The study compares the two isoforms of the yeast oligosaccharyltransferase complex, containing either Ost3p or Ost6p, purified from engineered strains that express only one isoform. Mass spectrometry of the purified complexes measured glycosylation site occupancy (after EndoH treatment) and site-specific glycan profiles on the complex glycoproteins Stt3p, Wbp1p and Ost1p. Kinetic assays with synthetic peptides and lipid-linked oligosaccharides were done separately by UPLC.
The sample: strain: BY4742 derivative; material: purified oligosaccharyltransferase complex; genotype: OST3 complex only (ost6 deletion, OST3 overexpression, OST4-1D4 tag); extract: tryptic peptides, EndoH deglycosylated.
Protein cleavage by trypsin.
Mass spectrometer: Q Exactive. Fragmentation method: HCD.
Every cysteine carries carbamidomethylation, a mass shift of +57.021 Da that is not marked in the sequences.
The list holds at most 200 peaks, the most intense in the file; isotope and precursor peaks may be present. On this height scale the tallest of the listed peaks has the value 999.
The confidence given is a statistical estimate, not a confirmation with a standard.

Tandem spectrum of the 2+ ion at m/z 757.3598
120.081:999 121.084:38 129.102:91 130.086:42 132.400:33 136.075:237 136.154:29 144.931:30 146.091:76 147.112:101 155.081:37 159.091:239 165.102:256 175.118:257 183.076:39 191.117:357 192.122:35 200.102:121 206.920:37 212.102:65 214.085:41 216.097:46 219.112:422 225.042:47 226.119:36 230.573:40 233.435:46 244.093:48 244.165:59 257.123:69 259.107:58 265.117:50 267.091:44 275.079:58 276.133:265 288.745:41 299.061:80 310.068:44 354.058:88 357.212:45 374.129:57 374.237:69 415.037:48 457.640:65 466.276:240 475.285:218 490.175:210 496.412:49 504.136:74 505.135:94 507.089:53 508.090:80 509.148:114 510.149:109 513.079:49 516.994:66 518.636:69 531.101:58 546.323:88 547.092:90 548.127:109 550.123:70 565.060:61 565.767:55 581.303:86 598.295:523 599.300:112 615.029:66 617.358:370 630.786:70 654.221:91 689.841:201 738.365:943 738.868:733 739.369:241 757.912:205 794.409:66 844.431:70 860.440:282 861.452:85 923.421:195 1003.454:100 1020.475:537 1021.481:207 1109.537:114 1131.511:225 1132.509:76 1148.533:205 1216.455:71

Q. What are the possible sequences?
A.
  FAFQCNEAATNLK	0.99

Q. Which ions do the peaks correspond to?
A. F immonium (120.081), y9 (1020.475), b2 (219.112), y6 (617.358), a2 (191.117), y8 (860.440), y10-NH3 (1131.511), y4 (475.285), y9 13C (1021.481), y10 (1148.533), y1 (147.112), y9-NH3 (1003.454), y1-H2O (129.102), y5 (546.323), y10-NH3 13C (1132.509), y3 (374.237), y10-H2O++ (565.767), y3-NH3 (357.212), y1-NH3 (130.086), F immonium 13C (121.084), a2 13C (192.122)

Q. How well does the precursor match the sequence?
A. m/z calculated: 757.3588. Resulting error: +1.3 ppm.

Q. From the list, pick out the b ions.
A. b2.